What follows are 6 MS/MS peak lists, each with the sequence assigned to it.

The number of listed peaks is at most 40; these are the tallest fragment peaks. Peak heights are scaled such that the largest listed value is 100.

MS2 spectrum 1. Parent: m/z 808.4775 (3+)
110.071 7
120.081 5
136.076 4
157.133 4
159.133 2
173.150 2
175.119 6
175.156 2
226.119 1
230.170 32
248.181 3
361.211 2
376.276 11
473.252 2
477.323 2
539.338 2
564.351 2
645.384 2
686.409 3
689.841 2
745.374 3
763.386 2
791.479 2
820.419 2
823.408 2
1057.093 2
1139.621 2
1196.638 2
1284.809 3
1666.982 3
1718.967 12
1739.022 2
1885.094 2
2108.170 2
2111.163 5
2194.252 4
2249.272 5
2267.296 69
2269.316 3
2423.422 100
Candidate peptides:
#1 [TMT6plex]-MYK[TMT6plex]EEGLK[TMT6plex]AFYK[TMT6plex] - fairly high, 90%
Modifications: a TMT 6/10/11-plex tag on the N-terminus, a TMT 6/10/11-plex tag on K3, a TMT 6/10/11-plex tag on K8 and a TMT 6/10/11-plex tag on K12
Stretches of unproven order: Y2-E5, L7-K8
What each peak is:
110.071 7 none
120.081 5 immonium F
136.076 4 immonium Y
157.133 4 none
159.133 2 none
173.150 2 none
175.119 6 none
175.156 2 none
226.119 1 none
230.170 32 tag ion
248.181 3 none
361.211 2 b1
376.276 11 y1
473.252 2 none
477.323 2 none
539.338 2 y2
564.351 2 none
645.384 2 none
686.409 3 y3
689.841 2 none
745.374 3 none
763.386 2 none
791.479 2 none
820.419 2 none
823.408 2 none
1057.093 2 none
1139.621 2 b5
1196.638 2 b6
1284.809 3 y7
1666.982 3 b8
1718.967 12 none
1739.022 2 none
1885.094 2 b10
2108.170 2 none
2111.163 5 none
2194.252 4 none
2249.272 5 none
2267.296 69 none
2269.316 3 none
2423.422 100 precursor

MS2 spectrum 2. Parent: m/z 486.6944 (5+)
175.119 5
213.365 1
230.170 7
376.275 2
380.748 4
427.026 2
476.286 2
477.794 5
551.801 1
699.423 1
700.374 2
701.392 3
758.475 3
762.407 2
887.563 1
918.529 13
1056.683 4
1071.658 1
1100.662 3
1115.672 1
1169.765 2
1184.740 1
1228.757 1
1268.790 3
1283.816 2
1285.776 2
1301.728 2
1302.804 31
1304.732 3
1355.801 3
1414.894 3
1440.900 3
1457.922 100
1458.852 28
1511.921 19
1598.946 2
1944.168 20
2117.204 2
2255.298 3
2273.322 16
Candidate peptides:
#1 [TMT6plex]-DTK[TMT6plex]DSRPK[TMT6plex]LPQTLSR - fairly high, 90%
Modifications: a TMT 6/10/11-plex tag on the N-terminus, a TMT 6/10/11-plex tag on K3 and a TMT 6/10/11-plex tag on K8
Stretches of unproven order: D1-D4, S5-R6, P7-L9, P10-Q11, T12-S14
What each peak is:
175.119 5 y1
213.365 1 none
230.170 7 tag ion
376.275 2 none
380.748 4 none
427.026 2 none
476.286 2 y4
477.794 5 none
551.801 1 none
699.423 1 none
700.374 2 none
701.392 3 y6
758.475 3 none
762.407 2 none
887.563 1 none
918.529 13 b4
1056.683 4 none
1071.658 1 none
1100.662 3 none
1115.672 1 none
1169.765 2 none
1184.740 1 none
1228.757 1 none
1268.790 3 y9
1283.816 2 none
1285.776 2 none
1301.728 2 none
1302.804 31 none
1304.732 3 none
1355.801 3 none
1414.894 3 none
1440.900 3 none
1457.922 100 none
1458.852 28 none
1511.921 19 y11
1598.946 2 b8-NH3
1944.168 20 none
2117.204 2 none
2255.298 3 none
2273.322 16 none

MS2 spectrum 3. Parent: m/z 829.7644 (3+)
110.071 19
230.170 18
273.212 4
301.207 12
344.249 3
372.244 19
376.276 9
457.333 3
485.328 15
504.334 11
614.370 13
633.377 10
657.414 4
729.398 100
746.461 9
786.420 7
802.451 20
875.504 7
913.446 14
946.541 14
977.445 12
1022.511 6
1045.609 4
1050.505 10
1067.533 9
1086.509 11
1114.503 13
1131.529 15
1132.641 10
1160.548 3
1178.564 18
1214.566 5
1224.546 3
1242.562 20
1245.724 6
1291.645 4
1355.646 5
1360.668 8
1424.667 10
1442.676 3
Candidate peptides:
#1 [TMT6plex]-EM[Oxidation]EINDHQLSVAELEQK[TMT6plex] - high, 99%
Modifications: a TMT 6/10/11-plex tag on the N-terminus, oxidation on M2 and a TMT 6/10/11-plex tag on K17
Stretches of unproven order: E1-D6
What each peak is:
110.071 19 immonium H
230.170 18 tag ion
273.212 4 none
301.207 12 none
344.249 3 none
372.244 19 none
376.276 9 y1
457.333 3 none
485.328 15 none
504.334 11 y2
614.370 13 none
633.377 10 y3
657.414 4 none
729.398 100 none
746.461 9 y4
786.420 7 none
802.451 20 none
875.504 7 y5
913.446 14 b6-CH4SO
946.541 14 y6
977.445 12 b6
1022.511 6 none
1045.609 4 y7
1050.505 10 b7-CH4SO
1067.533 9 none
1086.509 11 a7
1114.503 13 b7
1131.529 15 none
1132.641 10 y8
1160.548 3 none
1178.564 18 b8-CH4SO
1214.566 5 a8
1224.546 3 b8-H2O
1242.562 20 b8
1245.724 6 y9
1291.645 4 b9-CH4SO
1355.646 5 b9
1360.668 8 none
1424.667 10 b10-H2O
1442.676 3 b10

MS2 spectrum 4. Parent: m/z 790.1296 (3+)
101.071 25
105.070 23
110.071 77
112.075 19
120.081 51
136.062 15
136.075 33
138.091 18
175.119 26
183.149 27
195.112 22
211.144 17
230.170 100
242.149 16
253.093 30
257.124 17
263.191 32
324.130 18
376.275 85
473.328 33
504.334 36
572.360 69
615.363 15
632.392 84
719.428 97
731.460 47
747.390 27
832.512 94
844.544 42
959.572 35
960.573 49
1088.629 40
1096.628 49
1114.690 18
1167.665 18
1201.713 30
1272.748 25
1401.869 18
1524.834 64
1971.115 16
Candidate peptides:
#1 [TMT6plex]-TLQFIQQLAHDLVQQK[TMT6plex] - high, 99%
Modifications: a TMT 6/10/11-plex tag on the N-terminus and a TMT 6/10/11-plex tag on K16
Stretches of unproven order: T1-Q3
What each peak is:
101.071 25 immonium Q
105.070 23 none
110.071 77 immonium H
112.075 19 none
120.081 51 immonium F
136.062 15 none
136.075 33 none
138.091 18 none
175.119 26 none
183.149 27 none
195.112 22 none
211.144 17 none
230.170 100 tag ion
242.149 16 int LQ
253.093 30 int HD
257.124 17 int QQ
263.191 32 none
324.130 18 int AHD
376.275 85 y1
473.328 33 none
504.334 36 y2
572.360 69 b3
615.363 15 y3-NH3
632.392 84 y3
719.428 97 b4
731.460 47 y4
747.390 27 none
832.512 94 b5
844.544 42 y5
959.572 35 y6
960.573 49 b6
1088.629 40 b7
1096.628 49 y7
1114.690 18 none
1167.665 18 y8
1201.713 30 b8
1272.748 25 b9
1401.869 18 none
1524.834 64 b11
1971.115 16 none

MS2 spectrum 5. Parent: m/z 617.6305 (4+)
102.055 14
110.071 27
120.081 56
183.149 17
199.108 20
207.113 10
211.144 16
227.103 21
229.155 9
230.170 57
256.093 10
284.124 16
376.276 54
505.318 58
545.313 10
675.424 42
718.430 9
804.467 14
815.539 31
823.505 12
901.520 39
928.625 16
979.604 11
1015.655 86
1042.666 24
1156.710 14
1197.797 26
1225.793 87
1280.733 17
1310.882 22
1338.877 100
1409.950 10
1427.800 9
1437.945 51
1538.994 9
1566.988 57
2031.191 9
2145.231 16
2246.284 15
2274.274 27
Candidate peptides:
#1 [TMT6plex]-DTVIK[TMT6plex]PLLVEPEGLEK[TMT6plex] - high, 99%
Modifications: a TMT 6/10/11-plex tag on the N-terminus, a TMT 6/10/11-plex tag on K5 and a TMT 6/10/11-plex tag on K16
Stretches of unproven order: D1-V3, I4-K5, P6-L7, G13-L14
What each peak is:
102.055 14 immonium E
110.071 27 none
120.081 56 none
183.149 17 int PL-CO
199.108 20 int EP-CO
207.113 10 none
211.144 16 int PL
227.103 21 int EP
229.155 9 none
230.170 57 tag ion
256.093 10 none
284.124 16 int PEG
376.276 54 y1
505.318 58 y2
545.313 10 b3
675.424 42 y4
718.430 9 none
804.467 14 y5
815.539 31 none
823.505 12 none
901.520 39 y6
928.625 16 none
979.604 11 none
1015.655 86 b5
1042.666 24 none
1156.710 14 none
1197.797 26 a7
1225.793 87 b7
1280.733 17 none
1310.882 22 a8
1338.877 100 b8
1409.950 10 a9
1427.800 9 none
1437.945 51 b9
1538.994 9 a10
1566.988 57 b10
2031.191 9 none
2145.231 16 none
2246.284 15 none
2274.274 27 none

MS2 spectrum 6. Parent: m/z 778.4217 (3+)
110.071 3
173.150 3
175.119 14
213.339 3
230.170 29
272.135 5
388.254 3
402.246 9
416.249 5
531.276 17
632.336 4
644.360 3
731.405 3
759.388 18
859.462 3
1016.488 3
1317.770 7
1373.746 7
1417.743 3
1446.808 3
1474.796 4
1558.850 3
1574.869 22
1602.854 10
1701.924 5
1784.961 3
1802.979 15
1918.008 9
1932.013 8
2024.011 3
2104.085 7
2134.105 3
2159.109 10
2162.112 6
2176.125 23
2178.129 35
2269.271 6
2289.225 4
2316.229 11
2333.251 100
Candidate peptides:
#1 [TMT6plex]-WDLDQEK[TMT6plex]TQVTELNR - high, 99%
Modifications: a TMT 6/10/11-plex tag on the N-terminus and a TMT 6/10/11-plex tag on K7
Stretches of unproven order: L13-N14
What each peak is:
110.071 3 none
173.150 3 none
175.119 14 y1
213.339 3 none
230.170 29 tag ion
272.135 5 y2-NH3
388.254 3 a1
402.246 9 y3
416.249 5 b1
531.276 17 b2
632.336 4 y5
644.360 3 b3
731.405 3 y6
759.388 18 b4
859.462 3 y7
1016.488 3 b6
1317.770 7 y9
1373.746 7 b7
1417.743 3 none
1446.808 3 y10
1474.796 4 b8
1558.850 3 none
1574.869 22 y11
1602.854 10 b9
1701.924 5 b10
1784.961 3 b11-H2O
1802.979 15 b11
1918.008 9 y14
1932.013 8 b12
2024.011 3 none
2104.085 7 none
2134.105 3 none
2159.109 10 none
2162.112 6 none
2176.125 23 none
2178.129 35 none
2269.271 6 none
2289.225 4 none
2316.229 11 none
2333.251 100 precursor

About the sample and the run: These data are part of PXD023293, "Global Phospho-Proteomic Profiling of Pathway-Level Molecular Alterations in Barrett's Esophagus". The sample originates from Homo sapiens. Biopsies lysed in 8 M urea, homogenized, reduced/alkylated, trypsin digested, TMT-11plex labelled and pooled; offline reverse-phase fractionation (discovery cohort); TiO2 phosphopeptide enrichment; Easy nLC 1200 nanoflow LC on Q Exactive HF-X, HCD; MaxQuant search. For digestion, trypsin was used. Data acquired on Q Exactive HF-X. These are deconvoluted peaks, so an ion of higher charge, the precursor included, can appear at its 1+ m/z.